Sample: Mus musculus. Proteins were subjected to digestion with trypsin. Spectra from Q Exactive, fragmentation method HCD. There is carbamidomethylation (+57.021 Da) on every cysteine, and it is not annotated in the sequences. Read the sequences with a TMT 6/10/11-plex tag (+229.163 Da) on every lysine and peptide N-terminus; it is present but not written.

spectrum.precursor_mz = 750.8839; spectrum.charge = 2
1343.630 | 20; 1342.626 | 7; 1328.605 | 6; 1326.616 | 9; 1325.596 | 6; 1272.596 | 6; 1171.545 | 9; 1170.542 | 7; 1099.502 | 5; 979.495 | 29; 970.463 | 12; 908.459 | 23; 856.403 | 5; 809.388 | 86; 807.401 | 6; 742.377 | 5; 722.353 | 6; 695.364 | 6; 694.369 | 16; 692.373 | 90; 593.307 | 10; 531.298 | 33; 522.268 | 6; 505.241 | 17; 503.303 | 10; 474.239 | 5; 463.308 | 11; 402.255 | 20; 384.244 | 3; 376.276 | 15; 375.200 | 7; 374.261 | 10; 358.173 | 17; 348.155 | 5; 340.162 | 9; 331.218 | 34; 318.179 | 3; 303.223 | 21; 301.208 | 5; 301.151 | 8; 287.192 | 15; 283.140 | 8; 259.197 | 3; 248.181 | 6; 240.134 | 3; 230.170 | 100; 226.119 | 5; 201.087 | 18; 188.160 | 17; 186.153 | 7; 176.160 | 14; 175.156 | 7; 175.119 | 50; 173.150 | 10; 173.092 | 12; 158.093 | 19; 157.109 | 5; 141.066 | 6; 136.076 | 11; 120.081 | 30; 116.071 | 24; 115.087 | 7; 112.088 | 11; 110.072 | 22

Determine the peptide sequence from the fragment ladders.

Converting the precursor at m/z 750.8839 (2+) to neutral mass gives 1499.753 Da.

Take water plus a proton (19.018) as the start and read the y series from the C-terminus:
y1 175.119: +156.101 = R
y2 318.179: +143.060 = E(+14.02)
y3 375.200: +57.021 = G
y4 522.268: +147.068 = F
y5 593.307: +71.039 = A
y6 692.373: +99.066 = V
y7 807.401: +115.028 = D
y8 970.463: +163.062 = Y
y9 1099.502: +129.039 = E
y10 1170.542: +71.040 = A
From the last y ion to the intact peptide (MH+): 330.22 = T with the terminal +229.16

Starting from a proton (1.007), the b series reads from the N-terminus:
b1 331.218: +330.211 = T with the terminal +229.16
b2 402.255: +71.037 = A
b3 531.298: +129.043 = E
b5 809.388: +278.090 = a mass that would fit D + Y, or F + M, or M + M(+15.99)
b6 908.459: +99.071 = V
b7 979.495: +71.036 = A

We match the spectrum to TAEYDVAFGE(+14.02)R, calculated mass 1499.746 Da.

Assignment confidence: high
Ion assignments:
y1 175.119
y2 318.179
y3 375.200
y4 522.268
y5 593.307
y6 692.373
y7 807.401
y8 970.463
y9 1099.502
y10 1170.542
b1 331.218
b2 402.255
b3 531.298
b5 809.388
b6 908.459
b7 979.495
y1-18 157.109
y1-17 158.093
y2-17 301.151
y3-17 358.173
y4-17 505.241
b2-18 384.244
a1 303.223
a2 374.261
a3 503.303
internal-AE-28 173.092
internal-AE 201.087
internal-FGE(+14.02) 348.155
imm. R-17 112.088
imm. F 120.081
imm. Y 136.076
intact tag 230.170
y10+i 1171.545